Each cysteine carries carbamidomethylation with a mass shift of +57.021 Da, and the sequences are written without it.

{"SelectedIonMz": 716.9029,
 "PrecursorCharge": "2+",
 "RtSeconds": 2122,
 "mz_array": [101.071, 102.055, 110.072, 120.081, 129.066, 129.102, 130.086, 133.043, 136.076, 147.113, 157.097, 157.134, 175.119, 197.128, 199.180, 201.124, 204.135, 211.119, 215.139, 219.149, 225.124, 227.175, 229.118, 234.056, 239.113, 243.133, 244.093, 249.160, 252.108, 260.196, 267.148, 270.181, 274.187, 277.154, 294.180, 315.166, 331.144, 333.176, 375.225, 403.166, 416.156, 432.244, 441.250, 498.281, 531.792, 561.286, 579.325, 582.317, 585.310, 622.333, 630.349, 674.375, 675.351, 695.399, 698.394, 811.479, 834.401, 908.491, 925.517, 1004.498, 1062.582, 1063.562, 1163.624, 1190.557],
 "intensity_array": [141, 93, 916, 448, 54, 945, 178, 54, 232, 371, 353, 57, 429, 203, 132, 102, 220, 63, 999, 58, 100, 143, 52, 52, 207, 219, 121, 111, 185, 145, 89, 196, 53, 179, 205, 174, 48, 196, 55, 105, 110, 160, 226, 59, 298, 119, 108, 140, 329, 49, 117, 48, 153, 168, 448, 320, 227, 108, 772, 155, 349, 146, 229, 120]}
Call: (carb)-LLTHNLLSSHVR [secure]
Cleavages seen: 10 of 11 | Protein match: Multifunctional methyltransferase subunit TRM112-like protein (TRMT112, Q9UI30) | Taxon: Homo sapiens | Stretches of unproven order: S9-H10
Interpreted peaks: 175.12 is y1; 274.19 is y2; 498.28 is y4; 585.31 is y5; 698.39 is y6; 811.48 is y7; 925.52 is y8; 1062.58 is y9; 531.79 is y9 2+; 1163.62 is y10; 582.32 is y10 2+; 157.10 is b1; 270.18 is b2; 622.33 is b5; 908.49 is y8-NH3; 630.35 is y11-NH3 2+; 129.10 is a1; 197.13 is int LT-H2O; 199.18 is int LL-CO; 201.12 is int LS; 211.12 is int TH-CO; 215.14 is int LT; 227.18 is int LL; 239.11 is int TH; 252.11 is int HN; 110.07 is Imm-H

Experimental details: The biological material was derived from Homo sapiens. Experimental condition: material: lung tissue; clinical group: lung squamous cell carcinoma tumor; method: label-free LC-MS/MS, Q Exactive, basic reversed-phase fractionation; fraction: bRPLC fraction 03. The sample was digested using trypsin. The fragments were produced by HCD.